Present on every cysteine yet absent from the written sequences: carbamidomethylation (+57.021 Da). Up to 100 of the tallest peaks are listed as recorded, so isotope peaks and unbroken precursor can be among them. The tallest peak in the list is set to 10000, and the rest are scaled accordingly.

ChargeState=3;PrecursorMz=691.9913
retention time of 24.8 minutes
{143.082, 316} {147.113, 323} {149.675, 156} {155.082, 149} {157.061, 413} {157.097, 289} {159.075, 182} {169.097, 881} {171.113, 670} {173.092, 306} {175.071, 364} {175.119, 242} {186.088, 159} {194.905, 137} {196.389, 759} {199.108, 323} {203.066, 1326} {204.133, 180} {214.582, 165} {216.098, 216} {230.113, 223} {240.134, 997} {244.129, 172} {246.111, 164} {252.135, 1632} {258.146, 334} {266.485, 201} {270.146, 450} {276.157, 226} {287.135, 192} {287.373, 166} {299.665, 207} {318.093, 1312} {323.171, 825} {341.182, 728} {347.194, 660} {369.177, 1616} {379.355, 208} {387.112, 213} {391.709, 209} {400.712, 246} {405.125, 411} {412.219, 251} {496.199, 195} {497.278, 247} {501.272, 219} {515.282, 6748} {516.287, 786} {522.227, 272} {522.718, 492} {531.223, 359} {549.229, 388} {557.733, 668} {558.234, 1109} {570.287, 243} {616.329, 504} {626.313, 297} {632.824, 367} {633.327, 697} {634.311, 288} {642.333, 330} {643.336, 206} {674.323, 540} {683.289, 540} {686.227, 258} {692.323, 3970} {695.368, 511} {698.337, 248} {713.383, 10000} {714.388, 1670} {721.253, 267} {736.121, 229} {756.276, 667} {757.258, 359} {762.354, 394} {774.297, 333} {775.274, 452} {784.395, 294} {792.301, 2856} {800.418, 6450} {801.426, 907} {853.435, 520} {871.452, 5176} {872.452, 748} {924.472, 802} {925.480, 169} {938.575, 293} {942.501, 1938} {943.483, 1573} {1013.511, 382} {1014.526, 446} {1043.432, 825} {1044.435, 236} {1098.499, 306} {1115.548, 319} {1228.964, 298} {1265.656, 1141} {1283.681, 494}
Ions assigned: 147.113 = y1 +K, 276.157 = y2 +E, 347.194 = y3 +A, 515.282 = y5 +PA, 258.146 = y5++, 616.329 = y6 +T, 713.383 = y7 +P, 800.418 = y8 +S, 400.712 = y8++, 871.452 = y9 +A, 942.501 = y10 +A, 203.066 = b2 +SD, 318.093 = b3 +D, 405.125 = b4 +S, 792.301 = b8, 497.278 = y5-H2O, 299.665 = y6-H2O++, 695.368 = y7-H2O, 391.709 = y8-H2O++, 853.435 = y9-H2O, 924.472 = y10-H2O, 632.824 = y14-H2O++, 633.327 = y14-NH3++, 387.112 = b4-H2O, 774.297 = b8-H2O, 775.274 = b8-NH3, 1043.432 = b11-H2O, 175.071 = a2, 143.082 = int. AA, 155.082 = int. AT-H2O, 159.075 = int. AS, 169.097 = int. AP, 171.113 = int. PT-CO, 173.092 = int. AT, 186.088 = int. NA, 199.108 = int. PT, 216.098 = int. TN, 230.113 = int. AAS, 240.134 = int. APA, 244.129 = int. ATA, 252.135 = int. PAT-H2O, 270.146 = int. PAT, 287.135 = int. TNA, 341.182 = int. APAT, 369.177 = int. PAAE, 412.219 = int. PATAA, 516.287 = y5 iso1, 714.388 = y7 iso1, 801.426 = y8 iso1, 872.452 = y9 iso1, 925.480 = y10-H2O iso1, 1044.435 = b11-H2O iso1
Best match: SDDSTTNAPATAAASPTPAAEK
Confidence in the match: 0.99
Formula: C84H136N24O37; Calculated mass: 2072.9498 Da; Precursor mass error: +1.1 ppm; Backbone bonds with an ion: 13 of 21; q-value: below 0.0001; Protein match: PWWP domain-containing protein (SMACR_04341, A0A8S9A1I4); Species: Sordaria macrospora

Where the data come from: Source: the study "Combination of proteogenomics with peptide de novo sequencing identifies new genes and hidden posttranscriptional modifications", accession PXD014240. The biological source of the sample is Sordaria macrospora. Recorded for this sample: strain: R19027 (wild type); genotype: wild type; genome: PRJNA391581; material: mycelium; time: 7 days; medium: BMM liquid medium; method: trypsin digestion, pH 8. Enzymatic digestion was performed using trypsin.